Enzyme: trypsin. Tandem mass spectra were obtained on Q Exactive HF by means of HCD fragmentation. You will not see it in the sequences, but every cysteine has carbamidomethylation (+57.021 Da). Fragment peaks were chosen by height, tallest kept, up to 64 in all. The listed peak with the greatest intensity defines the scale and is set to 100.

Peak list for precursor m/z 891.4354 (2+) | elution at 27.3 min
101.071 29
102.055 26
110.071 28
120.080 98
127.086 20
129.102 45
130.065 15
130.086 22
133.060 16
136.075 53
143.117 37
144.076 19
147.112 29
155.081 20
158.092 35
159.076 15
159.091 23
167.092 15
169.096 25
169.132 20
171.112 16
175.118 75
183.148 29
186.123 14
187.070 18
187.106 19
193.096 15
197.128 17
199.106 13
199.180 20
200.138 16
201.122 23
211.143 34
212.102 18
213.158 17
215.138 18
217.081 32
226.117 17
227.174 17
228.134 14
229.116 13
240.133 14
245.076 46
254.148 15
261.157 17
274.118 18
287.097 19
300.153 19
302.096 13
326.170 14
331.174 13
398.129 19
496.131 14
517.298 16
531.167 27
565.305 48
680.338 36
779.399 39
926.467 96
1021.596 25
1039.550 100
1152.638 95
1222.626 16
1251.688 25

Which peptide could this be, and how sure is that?
DEGNDVLLFVDNIYR
Confidence in the match: 0.99

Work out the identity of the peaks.
1039.55	y8
120.08	immonium F
926.47	y7
1152.64	y9
175.12	y1
136.08	immonium Y
565.31	y4
245.08	b2
779.40	y6
680.34	y5
158.09	y1-17
217.08	a2
531.17	b5
102.06	immonium E
199.18	int LL-28
287.10	int GND
398.13	b4-18
187.07	int EG
227.17	int LL
213.16	int VL
261.16	int LF
200.14	int NI-28
159.08	int EG-28
228.13	int NI
302.10	b3

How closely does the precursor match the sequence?
Against the calculated m/z of 891.4389, the error is -3.9 ppm.